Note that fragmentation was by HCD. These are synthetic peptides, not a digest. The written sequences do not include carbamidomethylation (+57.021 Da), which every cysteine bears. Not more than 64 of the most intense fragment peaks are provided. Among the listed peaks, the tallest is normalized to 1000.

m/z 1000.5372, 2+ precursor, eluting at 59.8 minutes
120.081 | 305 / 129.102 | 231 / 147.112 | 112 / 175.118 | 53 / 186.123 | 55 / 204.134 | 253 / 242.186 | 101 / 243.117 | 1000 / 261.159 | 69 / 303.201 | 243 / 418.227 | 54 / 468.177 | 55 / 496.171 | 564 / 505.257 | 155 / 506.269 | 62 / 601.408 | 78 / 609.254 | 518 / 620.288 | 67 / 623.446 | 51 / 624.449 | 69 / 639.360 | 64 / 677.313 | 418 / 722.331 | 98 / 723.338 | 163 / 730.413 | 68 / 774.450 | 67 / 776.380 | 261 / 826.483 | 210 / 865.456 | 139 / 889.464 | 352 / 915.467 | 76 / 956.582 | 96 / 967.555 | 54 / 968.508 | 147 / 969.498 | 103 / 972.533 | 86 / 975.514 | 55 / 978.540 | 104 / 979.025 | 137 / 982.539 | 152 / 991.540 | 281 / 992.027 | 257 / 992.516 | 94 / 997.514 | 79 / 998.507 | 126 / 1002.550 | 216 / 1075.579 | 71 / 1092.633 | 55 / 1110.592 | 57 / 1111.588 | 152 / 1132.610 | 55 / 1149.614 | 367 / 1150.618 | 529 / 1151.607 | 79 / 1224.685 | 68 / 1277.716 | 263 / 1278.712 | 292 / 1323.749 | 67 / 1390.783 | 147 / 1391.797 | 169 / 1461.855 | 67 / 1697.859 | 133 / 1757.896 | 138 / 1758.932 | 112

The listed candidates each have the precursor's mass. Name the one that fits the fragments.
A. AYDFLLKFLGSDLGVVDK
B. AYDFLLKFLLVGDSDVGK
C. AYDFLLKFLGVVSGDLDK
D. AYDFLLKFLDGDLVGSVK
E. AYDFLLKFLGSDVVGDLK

Best fit: B
Matched b and y ions by option: 7 for A, 17 for B, 7 for C, 8 for D and 7 for E.

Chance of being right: 99%
Peak identities: y1 (147.11), y2 (204.13), y3 (303.20), y4 (418.23), y5 (505.26), y6 (620.29), y7 (677.31), y8 (776.38), y9 (889.46), y10 (1002.55), y11 (1149.61), y12 (1277.72), y12^2+ (639.36), y13 (1390.78), b10 (1224.69), b11 (1323.75), b15 (1697.86), y1-18 (129.10), y2-18 (186.12), y11-17 (1132.61), p-18^2+ (991.54), p-17^2+ (992.03), imm. F (120.08), y12 iso1 (1278.71), y13 iso1 (1391.80)